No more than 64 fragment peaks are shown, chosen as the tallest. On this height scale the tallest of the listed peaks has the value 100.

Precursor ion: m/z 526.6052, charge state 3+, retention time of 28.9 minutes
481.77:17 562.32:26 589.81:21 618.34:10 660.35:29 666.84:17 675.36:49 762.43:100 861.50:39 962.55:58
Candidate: DLGNSETVSLC(+57.02)VKR, probability 90%
Modified residues: carbamidomethylation on C11
Formula: C64H112N20O24S
Monoisotopic mass: 1576.7879 Da
Precursor mass error: +3.7 ppm
Intensity explained: 89%
Bond coverage: 6 of 13
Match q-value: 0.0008
Specificity: one end was not made by the enzyme
Residues whose order the peaks leave open: D1-L2, G3-N4, S5-E6, S9-L10, C11-R14
Ion assignments: y6 at 762.43; y8 at 962.55; y12++ at 675.36; y7 at 861.50; y4 at 562.32; y10++ at 589.81; y8++ at 481.77; y12-NH3++ at 666.84

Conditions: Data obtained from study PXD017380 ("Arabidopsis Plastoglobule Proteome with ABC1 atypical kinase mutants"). The sample derives from Arabidopsis thaliana. The study asks how loss of ABC1 atypical kinases changes the protein composition of chloroplast plastoglobules and thylakoids in Arabidopsis. Wild type and null mutants abc1k1, abc1k3 and abc1k6 were grown on soil, and plastoglobule and thylakoid proteins were separated on two gels (biological replicates). Each lane was cut into gel slices and analysed by label-free LC-MS/MS. Experimental condition: strain: Col-0; time: 2.5 weeks growth; medium: soil, 16 hour photoperiod. The digesting enzyme was trypsin. MS/MS acquired on Q Exactive.